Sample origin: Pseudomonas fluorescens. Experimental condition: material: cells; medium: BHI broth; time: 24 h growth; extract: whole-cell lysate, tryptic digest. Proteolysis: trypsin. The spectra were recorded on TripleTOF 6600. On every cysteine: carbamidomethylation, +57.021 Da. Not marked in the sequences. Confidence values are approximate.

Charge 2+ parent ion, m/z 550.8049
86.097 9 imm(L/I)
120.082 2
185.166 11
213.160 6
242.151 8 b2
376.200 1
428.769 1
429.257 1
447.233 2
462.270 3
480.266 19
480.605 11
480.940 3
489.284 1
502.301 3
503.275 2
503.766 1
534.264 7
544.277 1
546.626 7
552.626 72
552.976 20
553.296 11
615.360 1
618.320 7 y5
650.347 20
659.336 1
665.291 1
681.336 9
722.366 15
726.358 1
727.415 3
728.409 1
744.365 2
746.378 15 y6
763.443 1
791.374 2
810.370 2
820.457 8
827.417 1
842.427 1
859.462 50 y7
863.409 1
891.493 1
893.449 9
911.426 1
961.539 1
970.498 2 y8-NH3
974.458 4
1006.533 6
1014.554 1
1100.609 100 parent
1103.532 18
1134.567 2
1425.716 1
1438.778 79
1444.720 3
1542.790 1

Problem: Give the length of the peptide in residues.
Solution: It has 9 residues.

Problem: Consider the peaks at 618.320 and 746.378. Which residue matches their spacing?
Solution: Subtraction gives 128.058, which matches the residue mass of glutamine (Q) (128.059).

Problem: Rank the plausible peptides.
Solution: LQIQENLSR (prob. 99%)

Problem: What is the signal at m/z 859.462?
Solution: You are looking at y7 at m/z 859.462, which corresponds to the last 7 residues (IQENLSR), charge 1+.

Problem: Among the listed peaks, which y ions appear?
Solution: y5, y6 and y7.

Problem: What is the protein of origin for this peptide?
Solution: GTP cyclohydrolase 1 (folE_4, A0A5E6VW69), residues 111 to 119; it is shared, with other genes numbering 3.